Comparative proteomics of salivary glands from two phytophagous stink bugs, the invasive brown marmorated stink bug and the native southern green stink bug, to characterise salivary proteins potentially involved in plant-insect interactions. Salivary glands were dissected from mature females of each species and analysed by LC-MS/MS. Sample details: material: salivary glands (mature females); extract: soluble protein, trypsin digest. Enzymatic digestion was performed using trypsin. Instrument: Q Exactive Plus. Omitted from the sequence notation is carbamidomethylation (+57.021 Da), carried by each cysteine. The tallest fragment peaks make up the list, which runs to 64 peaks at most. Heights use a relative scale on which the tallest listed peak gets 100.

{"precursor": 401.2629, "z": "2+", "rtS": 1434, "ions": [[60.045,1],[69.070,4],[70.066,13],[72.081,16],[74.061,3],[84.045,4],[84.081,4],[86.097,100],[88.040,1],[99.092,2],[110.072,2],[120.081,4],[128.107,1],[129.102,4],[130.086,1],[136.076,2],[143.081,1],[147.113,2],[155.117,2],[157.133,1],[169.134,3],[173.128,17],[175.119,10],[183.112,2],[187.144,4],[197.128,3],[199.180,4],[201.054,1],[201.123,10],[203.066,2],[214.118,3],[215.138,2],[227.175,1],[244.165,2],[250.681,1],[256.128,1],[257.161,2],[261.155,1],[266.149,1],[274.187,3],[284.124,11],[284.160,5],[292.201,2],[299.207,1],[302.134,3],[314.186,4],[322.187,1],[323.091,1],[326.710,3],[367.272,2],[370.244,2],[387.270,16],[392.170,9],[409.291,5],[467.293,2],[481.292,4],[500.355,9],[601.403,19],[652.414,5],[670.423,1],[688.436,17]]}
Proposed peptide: ISTIIVR, almost certain
Modified residues: none; Formula: C36H68N10O10; Theoretical neutral mass: 800.5120 Da; Precursor error: -0.9 ppm; Bonds covered: 6 of 6; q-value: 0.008; Residues whose order the peaks leave open: none
Peaks accounted for: {"86.097": "immonium L/I", "601.403": "y5", "173.128": "a2", "688.436": "y6", "387.270": "y3", "72.081": "immonium V", "175.119": "y1", "201.123": "b2", "500.355": "y4", "284.160": "b3-H2O", "187.144": "internal-TI-CO", "199.180": "internal-II-CO", "274.187": "y2", "74.061": "immonium T", "197.128": "internal-TI-H2O", "183.112": "b2-H2O", "215.138": "internal-TI", "292.201": "y5-H2O^2+", "370.244": "y3-NH3", "257.161": "y2-NH3", "250.681": "y4^2+", "227.175": "internal-II", "670.423": "y6-H2O", "60.045": "immonium S"}